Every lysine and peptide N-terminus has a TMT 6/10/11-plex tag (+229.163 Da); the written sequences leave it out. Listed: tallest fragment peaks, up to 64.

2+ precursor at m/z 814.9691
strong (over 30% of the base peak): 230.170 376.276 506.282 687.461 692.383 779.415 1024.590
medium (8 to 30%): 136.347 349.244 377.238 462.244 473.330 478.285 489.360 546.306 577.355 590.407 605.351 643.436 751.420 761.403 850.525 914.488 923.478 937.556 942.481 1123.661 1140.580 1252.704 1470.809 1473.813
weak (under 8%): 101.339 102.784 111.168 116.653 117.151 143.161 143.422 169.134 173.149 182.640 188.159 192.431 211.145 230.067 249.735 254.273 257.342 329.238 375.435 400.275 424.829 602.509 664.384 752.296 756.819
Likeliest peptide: FEVSSYPTLK [firm, 99%]
Monoisotopic mass: 1627.9227 Da; Error: +0.6 ppm; Cleavages seen: 9 of 9; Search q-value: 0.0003; Measured neutral mass: 1627.924 Da
Fragment assignments: 230.170 intact tag; 349.244 a(1); 376.276 y(1); 377.238 b(1); 478.285 a(2); 489.360 y(2); 506.282 b(2); 577.355 a(3); 590.407 y(3); 605.351 b(3); 664.384 a(4); 687.461 y(4); 692.383 b(4); 751.420 a(5); 761.403 b(5)-H2O; 779.415 b(5); 850.525 y(5); 914.488 a(6); 937.556 y(6); 942.481 b(6); 1024.590 y(7); 1123.661 y(8); 1140.580 b(8); 1252.704 y(9)

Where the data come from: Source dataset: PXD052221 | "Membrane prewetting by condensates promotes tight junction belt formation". Source species: Canis lupus familiaris. Proteins were cut into peptides with trypsin. Mass spectrometer: Orbitrap Fusion Lumos.